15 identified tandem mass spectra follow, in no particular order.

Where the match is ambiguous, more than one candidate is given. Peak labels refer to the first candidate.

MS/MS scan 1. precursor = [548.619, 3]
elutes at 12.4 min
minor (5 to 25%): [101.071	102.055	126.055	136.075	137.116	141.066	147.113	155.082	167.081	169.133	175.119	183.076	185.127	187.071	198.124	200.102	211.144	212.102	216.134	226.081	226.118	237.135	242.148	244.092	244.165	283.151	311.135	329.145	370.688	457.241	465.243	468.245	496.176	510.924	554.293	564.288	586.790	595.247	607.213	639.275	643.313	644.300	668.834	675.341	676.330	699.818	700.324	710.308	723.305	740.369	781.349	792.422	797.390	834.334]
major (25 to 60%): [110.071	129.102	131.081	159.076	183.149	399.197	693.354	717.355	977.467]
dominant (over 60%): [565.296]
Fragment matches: y1-H2O 129.10, y1 147.11, a2 183.15, b2 211.14, y6-H2O²⁺ 311.14, y16³⁺ 510.92, y6 639.28, y14²⁺ 668.83, y7 710.31, y15²⁺ 717.36, b16-H2O²⁺ 740.37, y8 781.35, y10 977.47
Sequence: LPPSGSKPVAASTC[Carbamidomethyl]SGK
Confidence: fairly high
Other candidates: -
Species: Homo sapiens; Precursor neutral mass: 1642.835 Da; Residues the ladder does not order: S4-K7, P8-V9, S12-G16

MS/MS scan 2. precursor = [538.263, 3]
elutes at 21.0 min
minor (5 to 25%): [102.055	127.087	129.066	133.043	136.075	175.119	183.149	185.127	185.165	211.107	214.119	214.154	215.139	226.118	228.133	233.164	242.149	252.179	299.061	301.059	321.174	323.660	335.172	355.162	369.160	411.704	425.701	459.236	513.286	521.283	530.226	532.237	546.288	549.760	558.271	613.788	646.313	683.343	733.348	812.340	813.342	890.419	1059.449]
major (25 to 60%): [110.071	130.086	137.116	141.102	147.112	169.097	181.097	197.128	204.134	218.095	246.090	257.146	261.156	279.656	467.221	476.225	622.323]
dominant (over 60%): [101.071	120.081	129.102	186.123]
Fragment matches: imm(Q) 101.07, imm(E) 102.06, imm(H) 110.07, y1-H2O 129.10, y1-NH3 130.09, imm(C(cam)) 133.04, y1 147.11, a2 186.12, b2 214.12, y2 261.16, y9²⁺ 530.23, y5 546.29, y6 683.34, y9 1059.45
Sequence: NVQLVC[Carbamidomethyl]SEHGLDNK
Confidence: fairly high
Other candidates: -
Species: Homo sapiens; Precursor neutral mass: 1611.767 Da; Residues the ladder does not order: N1-V2, Q3-V5, C6-E8, G10-D12

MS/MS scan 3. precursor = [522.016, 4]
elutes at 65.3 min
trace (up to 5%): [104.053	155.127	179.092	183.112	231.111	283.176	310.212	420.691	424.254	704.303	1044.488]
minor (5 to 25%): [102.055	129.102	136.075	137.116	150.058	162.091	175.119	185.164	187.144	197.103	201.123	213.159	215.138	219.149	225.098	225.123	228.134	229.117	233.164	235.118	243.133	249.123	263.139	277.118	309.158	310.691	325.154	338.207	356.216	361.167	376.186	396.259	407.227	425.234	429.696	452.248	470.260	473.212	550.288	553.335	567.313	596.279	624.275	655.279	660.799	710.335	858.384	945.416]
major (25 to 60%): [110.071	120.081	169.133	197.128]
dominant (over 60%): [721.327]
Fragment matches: a1 102.06, imm(H) 110.07, imm(F) 120.08, internal PV-CO 169.13, y1 175.12, internal SH-CO 197.10, internal PV 197.13, internal VE-CO 201.12, a2 215.14, internal SH 225.10, b2-H2O 225.12, internal LN 228.13, internal VE 229.12, internal HP 235.12, b2 243.13, internal EF-CO 249.12, internal EF 277.12, b3-H2O 338.21, b3 356.22, y6²⁺ 361.17, internal VEF 376.19, y7-H2O²⁺ 420.69, internal LNPV 424.25, internal PVVE 425.23, y7²⁺ 429.70, b4-H2O 452.25, b4 470.26, y8²⁺ 473.21, b5-NH3 550.29, b5 567.31, y10²⁺ 596.28, y5 624.28, y11²⁺ 660.80, y6-NH3 704.30, y12²⁺ 710.34, y6 721.33, y7 858.38, y8 945.42, y9 1044.49
Sequence: ELLNPVVEFVSHPSTTC[Carbamidomethyl]R
Confidence: high
Other candidates: -
Species: Homo sapiens; Precursor neutral mass: 2084.035 Da; Residues the ladder does not order: E1-L2, S14-C17

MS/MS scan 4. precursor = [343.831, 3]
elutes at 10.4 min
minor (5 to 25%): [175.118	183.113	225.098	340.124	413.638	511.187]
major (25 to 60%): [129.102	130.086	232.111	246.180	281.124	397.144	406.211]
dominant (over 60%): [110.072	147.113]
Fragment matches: imm(H) 110.07, y1-H2O 129.10, y1-NH3 130.09, y1 147.11, b2 225.10, y2 246.18, b3 340.12, b4 397.14, y3 406.21, b5 511.19
Sequence: HSDGNLC[Carbamidomethyl]VK
Confidence: high
Other candidates: -
Species: Homo sapiens; Precursor neutral mass: 1028.471 Da; Residues the ladder does not order: H1-S2

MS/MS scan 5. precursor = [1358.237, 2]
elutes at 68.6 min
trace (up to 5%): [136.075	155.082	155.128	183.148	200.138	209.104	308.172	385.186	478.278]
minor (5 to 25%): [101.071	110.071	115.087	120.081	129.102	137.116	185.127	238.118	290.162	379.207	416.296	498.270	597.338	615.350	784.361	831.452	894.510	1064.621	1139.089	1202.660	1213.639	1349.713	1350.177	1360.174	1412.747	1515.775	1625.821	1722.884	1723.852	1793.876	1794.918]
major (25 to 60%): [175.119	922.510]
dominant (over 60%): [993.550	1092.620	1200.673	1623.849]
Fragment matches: imm(Q) 101.07, imm(H) 110.07, imm(F) 120.08, internal GP 155.08, y1 175.12, internal AH 209.10, internal VAH 308.17, internal VAHA 379.21, y3 416.30, b6-H2O 597.34, b6 615.35, b9 922.51, b10 993.55, a11 1064.62, b11 1092.62, y10 1200.67, parent-NH3²⁺ 1349.71, y12 1412.75, b15 1515.78, y14 1623.85
Sequence: VFGPTIVAHAVPNPDPVTMLQDIKR
Confidence: fairly high
Other candidates: -
Species: Homo sapiens; Precursor neutral mass: 2714.459 Da; Residues the ladder does not order: V1-I6, V7-H9, P12-N13, P14-D15, P16-D22, I23-K24

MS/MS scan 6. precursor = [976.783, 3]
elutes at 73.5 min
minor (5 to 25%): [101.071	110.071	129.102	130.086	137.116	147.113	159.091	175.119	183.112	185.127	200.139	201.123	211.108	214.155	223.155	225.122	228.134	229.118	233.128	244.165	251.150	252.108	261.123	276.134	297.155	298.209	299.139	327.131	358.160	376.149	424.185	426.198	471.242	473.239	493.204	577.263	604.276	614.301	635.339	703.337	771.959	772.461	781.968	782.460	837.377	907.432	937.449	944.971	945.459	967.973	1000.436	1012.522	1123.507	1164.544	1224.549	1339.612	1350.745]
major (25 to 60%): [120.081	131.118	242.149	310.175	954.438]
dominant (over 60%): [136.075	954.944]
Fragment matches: imm(Q) 101.07, imm(F) 120.08, y1-H2O 129.10, y1-NH3 130.09, imm(Y) 136.08, y1 147.11, a2 214.16, b2-NH3 225.12, b2 242.15, y2 310.18, internal DPY 376.15, internal PYY 424.19, y3 473.24, b5 577.26, y4 604.28, y5 703.34, b7 837.38, y7 937.45, b8 1000.44, y9 1123.51, y10 1224.55
Sequence: LQYGDPYYSYLNLNTGESFVMYYK
Confidence: high
Other candidates: -
Species: Homo sapiens; Precursor neutral mass: 2927.327 Da; Residues the ladder does not order: L1-Q2, Y3-D5, P6-Y7, S9-N14, G16-E17, S18-F19

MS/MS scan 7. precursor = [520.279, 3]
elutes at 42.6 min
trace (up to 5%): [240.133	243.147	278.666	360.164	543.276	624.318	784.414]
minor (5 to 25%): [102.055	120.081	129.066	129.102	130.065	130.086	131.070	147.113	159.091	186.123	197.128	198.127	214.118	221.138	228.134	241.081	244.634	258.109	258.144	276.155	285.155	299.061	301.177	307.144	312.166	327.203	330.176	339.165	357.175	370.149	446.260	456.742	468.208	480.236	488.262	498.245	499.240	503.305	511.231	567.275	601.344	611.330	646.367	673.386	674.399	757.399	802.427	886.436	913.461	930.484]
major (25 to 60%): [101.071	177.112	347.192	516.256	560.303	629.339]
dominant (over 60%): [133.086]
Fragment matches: imm(Q) 101.07, imm(E) 102.06, y1-H2O 129.10, y1-NH3 130.09, y1 147.11, imm(W) 159.09, b2 186.12, internal NV 214.12, internal IN 228.13, b3 243.15, internal QE 258.11, y2-H2O 258.14, y2 276.16, internal NVA 285.16, b4-H2O 312.17, internal INV 327.20, b4 330.18, internal EIN-H2O 339.17, y3 347.19, internal EIN 357.18, y4 446.26, y8-H2O²⁺ 456.74, a5 488.26, b5-H2O 498.25, b5 516.26, y5-NH3 543.28, y5 560.30, a6 601.34, b6-H2O 611.33, b6 629.34, y6 673.39, b7 757.40, y7-H2O 784.41, y7 802.43, b8 886.44, y8-NH3 913.46, y8 930.48
Sequence: KGGSWIQEINVAEK
Confidence: high
Other candidates: -
Species: Homo sapiens; Precursor neutral mass: 1557.815 Da; Residues the ladder does not order: K1-G2

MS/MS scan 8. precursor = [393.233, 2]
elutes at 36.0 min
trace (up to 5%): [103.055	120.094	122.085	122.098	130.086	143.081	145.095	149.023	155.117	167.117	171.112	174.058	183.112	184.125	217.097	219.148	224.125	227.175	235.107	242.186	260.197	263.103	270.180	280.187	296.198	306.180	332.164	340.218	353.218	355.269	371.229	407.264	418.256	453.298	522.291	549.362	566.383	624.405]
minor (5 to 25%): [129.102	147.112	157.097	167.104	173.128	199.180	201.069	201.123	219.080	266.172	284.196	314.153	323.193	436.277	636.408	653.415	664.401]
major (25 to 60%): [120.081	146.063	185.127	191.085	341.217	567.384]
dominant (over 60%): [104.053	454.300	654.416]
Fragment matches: imm(M) 104.05, y1-H2O 129.10, y1-NH3 130.09, y1 147.11, a2 191.09, internal LL-CO 199.18, b2-H2O 201.07, b2 219.08, internal LL 227.18, y2-H2O 242.19, y2 260.20, y5²⁺ 284.20, y3-H2O 355.27, y5 567.38, y6-H2O 636.41, y6 654.42
Sequence: MSPPLLK
Confidence: fairly high
Other candidates: -
Species: Homo sapiens; Precursor neutral mass: 784.451 Da; Residues the ladder does not order: P3-L5

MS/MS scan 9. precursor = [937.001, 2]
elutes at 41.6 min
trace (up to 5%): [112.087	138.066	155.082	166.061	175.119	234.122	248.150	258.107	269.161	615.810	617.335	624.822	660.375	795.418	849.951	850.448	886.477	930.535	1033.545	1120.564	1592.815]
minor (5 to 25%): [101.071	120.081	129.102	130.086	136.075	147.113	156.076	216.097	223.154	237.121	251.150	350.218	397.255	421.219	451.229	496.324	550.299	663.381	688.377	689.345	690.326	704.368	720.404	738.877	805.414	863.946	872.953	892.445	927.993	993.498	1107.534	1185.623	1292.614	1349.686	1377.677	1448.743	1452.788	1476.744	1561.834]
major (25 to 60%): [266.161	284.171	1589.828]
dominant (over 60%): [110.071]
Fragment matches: imm(Q) 101.07, imm(H) 110.07, imm(R-NH3) 112.09, imm(F) 120.08, y1-H2O 129.10, y1-NH3 130.09, imm(Y) 136.08, y1 147.11, internal PG 155.08, internal SQ 216.10, internal LH-CO 223.15, a2 237.12, internal LH 251.15, internal QE 258.11, y2-H2O 266.16, y2 284.17, internal VLH 350.22, y3 397.26, b3 421.22, y4 496.32, b11-H2O²⁺ 615.81, b11²⁺ 624.82, b6 688.38, b12²⁺ 689.35, b13²⁺ 738.88, b14²⁺ 795.42, b15²⁺ 863.95, b8 886.48, parent-H2O²⁺ 927.99, b9 1033.55, y10 1185.62, a12 1349.69, b12 1377.68, a13 1448.74, y13 1452.79, b13 1476.74, a14 1561.83, b14 1589.83
Sequence: YTRPGLPTFSQEVLHK
Confidence: high
Other candidates: -
Species: Homo sapiens; Precursor neutral mass: 1871.987 Da; Residues the ladder does not order: Y1-R3, P4-L6, P7-T8, S10-Q11

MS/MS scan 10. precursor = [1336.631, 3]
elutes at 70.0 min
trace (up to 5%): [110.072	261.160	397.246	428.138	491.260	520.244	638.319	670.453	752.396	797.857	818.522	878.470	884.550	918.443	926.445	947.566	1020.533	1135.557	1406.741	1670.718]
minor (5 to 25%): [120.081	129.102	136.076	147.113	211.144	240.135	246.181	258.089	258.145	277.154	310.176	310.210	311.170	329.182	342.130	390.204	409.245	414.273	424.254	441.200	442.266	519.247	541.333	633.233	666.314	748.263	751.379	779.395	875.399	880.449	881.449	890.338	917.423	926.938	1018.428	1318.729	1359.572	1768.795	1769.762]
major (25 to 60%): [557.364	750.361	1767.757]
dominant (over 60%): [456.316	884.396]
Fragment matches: imm(H) 110.07, a2 129.10, imm(Y) 136.08, y1 147.11, internal LP 211.14, b3-H2O 240.14, internal PC[Carbamidomethyl] 258.09, b3 258.15, internal LY 277.15, y2 310.18, b4-H2O 311.17, b4 329.18, internal PED 342.13, y3 409.25, a5 414.27, b5-H2O 424.25, internal PEDV 441.20, b5 442.27, b6 541.33, internal PPC[Carbamidomethyl]YD 633.23, b13-H2O²⁺ 638.32, internal PPC[Carbamidomethyl]YDD 748.26, y6 750.36, y15-H2O²⁺ 875.40, y7 878.47, y15²⁺ 884.40, b18-H2O²⁺ 917.42, b18²⁺ 926.45, y9 1020.53, y10 1135.56, b14 1406.74, y14 1670.72
Sequence: GVTALVSDAIHNDLQDDSLYLPPC[Carbamidomethyl]YDDAAKPEDVYK
Confidence: fairly high
Other candidates: -
Species: Homo sapiens; Precursor neutral mass: 4006.871 Da; Residues the ladder does not order: G1-T3, S7-L14, Q15-S18, L19-L21, P23-D26, P31-D33

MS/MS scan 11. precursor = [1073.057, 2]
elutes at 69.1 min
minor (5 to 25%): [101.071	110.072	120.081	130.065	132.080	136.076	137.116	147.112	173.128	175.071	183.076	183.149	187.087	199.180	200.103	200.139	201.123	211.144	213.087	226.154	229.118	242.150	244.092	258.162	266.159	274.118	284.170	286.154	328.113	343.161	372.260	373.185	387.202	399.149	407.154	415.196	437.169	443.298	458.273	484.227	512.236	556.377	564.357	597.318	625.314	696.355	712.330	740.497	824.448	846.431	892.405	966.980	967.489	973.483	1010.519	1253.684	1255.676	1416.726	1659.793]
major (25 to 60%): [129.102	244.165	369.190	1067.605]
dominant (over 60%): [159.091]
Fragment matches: y1-H2O 129.10, imm(Y) 136.08, y1 147.11, imm(W) 159.09, a2 173.13, internal AK 200.14, b2 201.12, internal PD 213.09, y2-H2O 226.15, internal VE 229.12, internal EN 244.09, y2 244.17, internal SW 274.12, internal WV 286.15, internal PDD 328.11, internal VEN 343.16, b3-H2O 369.19, y3 372.26, internal SWV 373.19, b3 387.20, internal PDDA 399.15, internal ENY 407.15, internal WVE 415.20, y4 443.30, internal PDDAL 512.24, y5 556.38, internal PDDALL 625.31, b6-NH3 712.33, y7 740.50, y10 1067.61, y11 1253.68
Sequence: LSWVENYWPDDALLAKPK
Confidence: high
Other candidates: -
Species: Homo sapiens; Precursor neutral mass: 2144.099 Da; Residues the ladder does not order: L1-S2, V4-Y7, P9-D11, A12-L13

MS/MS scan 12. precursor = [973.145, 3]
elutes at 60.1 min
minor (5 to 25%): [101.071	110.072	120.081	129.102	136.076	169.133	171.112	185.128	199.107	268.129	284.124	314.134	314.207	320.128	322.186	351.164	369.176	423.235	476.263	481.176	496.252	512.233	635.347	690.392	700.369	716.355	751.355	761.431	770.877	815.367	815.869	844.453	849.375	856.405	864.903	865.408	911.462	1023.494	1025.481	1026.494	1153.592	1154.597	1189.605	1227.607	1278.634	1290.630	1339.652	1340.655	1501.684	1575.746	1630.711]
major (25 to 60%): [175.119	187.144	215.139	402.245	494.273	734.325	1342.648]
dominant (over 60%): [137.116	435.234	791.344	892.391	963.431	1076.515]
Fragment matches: imm(H) 110.07, imm(F) 120.08, internal VA 171.11, y1 175.12, b2 185.13, internal TL-CO 187.14, internal PT 199.11, internal TL 215.14, internal DPT 314.13, internal ATM[Oxidation] 320.13, b3 322.19, y4 402.25, b4 423.24, b5-H2O 476.26, internal M[Oxidation]AFD 481.18, b5 494.27, b10-H2O²⁺ 496.25, b7 690.39, y7 734.33, b8 761.43, b15²⁺ 770.88, y8 791.34, y9 892.39, y10 963.43, y11 1076.52, y12 1189.61, b12 1227.61, y13 1290.63, b13 1342.65
Sequence: AIHTAPVATM[Oxidation]AFDPTSTLLATGGC[Carbamidomethyl]DGAVR
Confidence: high
Other candidates: -
Species: Homo sapiens; Precursor neutral mass: 2916.413 Da; Residues the ladder does not order: A1-I2, P6-V7, T9-F12, P14-T15, G23-D25, G26-V28

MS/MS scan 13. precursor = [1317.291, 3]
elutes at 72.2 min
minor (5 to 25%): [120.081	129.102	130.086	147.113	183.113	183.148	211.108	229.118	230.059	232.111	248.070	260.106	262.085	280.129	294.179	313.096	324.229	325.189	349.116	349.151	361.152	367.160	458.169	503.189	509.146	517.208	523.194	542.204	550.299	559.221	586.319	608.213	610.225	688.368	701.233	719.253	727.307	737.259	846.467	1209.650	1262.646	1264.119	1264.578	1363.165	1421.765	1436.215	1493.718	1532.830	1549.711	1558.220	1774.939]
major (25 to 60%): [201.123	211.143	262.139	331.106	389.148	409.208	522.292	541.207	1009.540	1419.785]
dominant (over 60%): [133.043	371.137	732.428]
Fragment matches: imm(F) 120.08, y1-H2O 129.10, y1-NH3 130.09, imm(C(cam)) 133.04, y1 147.11, internal LP-CO 183.15, a2 201.12, b2-H2O 211.11, internal LP 211.14, b2 229.12, internal C[Carbamidomethyl]S-H2O 230.06, internal VC[Carbamidomethyl]-CO 232.11, internal C[Carbamidomethyl]S 248.07, internal VC[Carbamidomethyl] 260.11, internal TC[Carbamidomethyl] 262.09, y2 262.14, internal LPL 324.23, internal NPL 325.19, internal C[Carbamidomethyl]ST-H2O 331.11, internal C[Carbamidomethyl]ST 349.12, internal FSN 349.15, a3 361.15, b3-H2O 371.14, b3 389.15, y3 409.21, b4-H2O 458.17, internal C[Carbamidomethyl]VQD 503.19, internal C[Carbamidomethyl]STC[Carbamidomethyl] 509.15, y4 522.29, b5-H2O 559.22, internal PLLFD 586.32, internal PLTVYN 688.37, b6-H2O 719.25, y6 732.43, b6 737.26, y7 846.47, y8 1009.54, y10 1209.65, y12 1419.79, y25²⁺ 1436.22, y26²⁺ 1493.72
Sequence: EVC[Carbamidomethyl]STC[Carbamidomethyl]VQDFSNC[Carbamidomethyl]SGHLGHIELPLTVYNPLLFDK
Confidence: fairly high
Other candidates: -
Species: Homo sapiens; Precursor neutral mass: 3948.851 Da; Residues the ladder does not order: E1-V2, S4-C6, V7-Q8, F10-L22, P23-L24, T25-V26, P29-L30

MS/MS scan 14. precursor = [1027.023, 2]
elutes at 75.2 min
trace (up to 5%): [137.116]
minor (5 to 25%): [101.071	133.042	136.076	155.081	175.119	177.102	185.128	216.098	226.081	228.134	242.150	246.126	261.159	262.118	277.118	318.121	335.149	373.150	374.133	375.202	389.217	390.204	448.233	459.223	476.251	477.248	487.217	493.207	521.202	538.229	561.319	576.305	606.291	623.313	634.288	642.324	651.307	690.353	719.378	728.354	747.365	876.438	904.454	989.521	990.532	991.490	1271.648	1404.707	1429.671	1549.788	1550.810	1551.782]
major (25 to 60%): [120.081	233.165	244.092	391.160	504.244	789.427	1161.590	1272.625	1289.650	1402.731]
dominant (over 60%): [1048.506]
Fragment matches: imm(Q) 101.07, imm(F) 120.08, imm(C(cam)) 133.04, y1 175.12, internal NE-CO 216.10, internal NE-H2O 226.08, a2 233.17, internal IQ 242.15, internal NE 244.09, b2 261.16, internal FN 262.12, internal EF 277.12, y2-NH3 318.12, y2 335.15, internal FNE-H2O 373.15, b3 375.20, internal FIQ 389.22, internal EFI 390.20, internal FNE 391.16, y3 448.23, a4 476.25, b4-NH3 487.22, b4 504.24, internal FNEF 538.23, y4 561.32, a5 623.31, b5-NH3 634.29, b5 651.31, y5 690.35, b6-NH3 747.37, y6 789.43, y7 904.45, y8 991.49, y9 1048.51, y10 1161.59, y11-H2O 1271.65, y11-NH3 1272.63, y11 1289.65, y12 1402.73, y13 1549.79
Sequence: LFNEFIQLGSDVELIC[Carbamidomethyl]R
Confidence: high
Other candidates: -
Species: Homo sapiens; Precursor neutral mass: 2052.031 Da; Residues the ladder does not order: L1-F2

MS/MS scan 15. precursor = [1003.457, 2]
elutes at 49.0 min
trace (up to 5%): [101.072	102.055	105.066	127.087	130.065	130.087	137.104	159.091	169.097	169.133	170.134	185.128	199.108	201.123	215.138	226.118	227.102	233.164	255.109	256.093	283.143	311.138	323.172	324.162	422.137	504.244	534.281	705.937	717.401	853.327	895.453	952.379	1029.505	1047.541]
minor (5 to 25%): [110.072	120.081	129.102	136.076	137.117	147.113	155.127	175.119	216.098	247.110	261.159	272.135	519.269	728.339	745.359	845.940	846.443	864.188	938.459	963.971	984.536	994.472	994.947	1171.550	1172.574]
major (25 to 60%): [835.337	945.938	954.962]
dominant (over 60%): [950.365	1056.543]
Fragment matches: imm(E) 102.06, imm(Y) 136.08, imm(W) 159.09, y1 175.12, internal PT 199.11, internal TL 215.14, internal PE 227.10, b2-NH3 255.11, b2 272.14, y4 519.27, y6-NH3 728.34, y6 745.36, b7 835.34, y16²⁺ 945.94, b8 950.37, parent-NH3²⁺ 994.95, y9 1056.54
Sequence: DRGPMYDDPTLPEGWTR
Confidence: fairly high
Other candidates: -
Species: Homo sapiens; Precursor neutral mass: 2004.899 Da; Residues the ladder does not order: G3-D7, P9-L11, P12-E13, G14-T16

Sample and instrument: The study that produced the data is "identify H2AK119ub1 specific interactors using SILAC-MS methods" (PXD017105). Sampled organism(s): Homo sapiens. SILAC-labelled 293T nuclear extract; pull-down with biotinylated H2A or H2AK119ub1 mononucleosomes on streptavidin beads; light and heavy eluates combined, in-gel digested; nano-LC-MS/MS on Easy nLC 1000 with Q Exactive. Conditions of this sample: strain: HEK293T; material: nuclear extract pull-down; extract: mononucleosome pull-down, in-gel digest; bait: H2AK119ub1 mononucleosome and unmodified H2A mononucleosome mixed. The enzyme used for digestion was trypsin. MS/MS on Q Exactive, fragmentation by HCD.